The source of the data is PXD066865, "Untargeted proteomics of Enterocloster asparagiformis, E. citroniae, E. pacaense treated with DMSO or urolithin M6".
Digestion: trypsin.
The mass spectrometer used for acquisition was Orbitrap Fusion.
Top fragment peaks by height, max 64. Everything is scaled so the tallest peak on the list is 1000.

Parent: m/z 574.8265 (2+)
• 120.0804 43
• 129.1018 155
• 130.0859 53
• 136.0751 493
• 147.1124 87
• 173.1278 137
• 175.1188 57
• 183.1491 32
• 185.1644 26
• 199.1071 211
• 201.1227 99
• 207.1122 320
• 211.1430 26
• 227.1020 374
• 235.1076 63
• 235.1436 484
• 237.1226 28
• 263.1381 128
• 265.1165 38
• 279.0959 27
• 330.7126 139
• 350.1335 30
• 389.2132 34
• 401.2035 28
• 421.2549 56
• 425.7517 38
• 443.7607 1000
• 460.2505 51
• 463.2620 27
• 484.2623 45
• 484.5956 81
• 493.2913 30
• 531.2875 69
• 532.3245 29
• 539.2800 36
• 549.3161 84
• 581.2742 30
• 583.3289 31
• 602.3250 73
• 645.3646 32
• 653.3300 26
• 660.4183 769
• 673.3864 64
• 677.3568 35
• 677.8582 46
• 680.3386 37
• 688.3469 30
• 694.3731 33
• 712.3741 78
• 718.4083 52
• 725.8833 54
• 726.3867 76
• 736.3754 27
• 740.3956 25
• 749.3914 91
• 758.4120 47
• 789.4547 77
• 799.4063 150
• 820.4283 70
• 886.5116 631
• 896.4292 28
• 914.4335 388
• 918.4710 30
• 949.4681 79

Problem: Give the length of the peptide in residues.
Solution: It contains 9 residues.

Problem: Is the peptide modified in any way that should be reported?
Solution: No.

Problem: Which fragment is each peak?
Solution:
imm. F	120.0804
y1-H2O	129.1018
y1-NH3	130.0859
imm. Y	136.0751
y1	147.1124
internal-PE-CO	199.1071
internal-PE	227.1020
a2	235.1436
b2	263.1381
y5^2+	330.7126
y7^2+	443.7607
y8^2+	493.2913
y5	660.4183
y6	789.4547
y7	886.5116

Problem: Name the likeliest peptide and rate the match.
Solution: YVPEPFRIK 98%
Probable second peptide in the scan: AYDSYQFVR (2+, m/z 574.77): y1 175.1188, b2 235.1076, b3 350.1335, y3 421.2549, y4 549.3161, y5 712.3741, y6 799.4063, y7 914.4335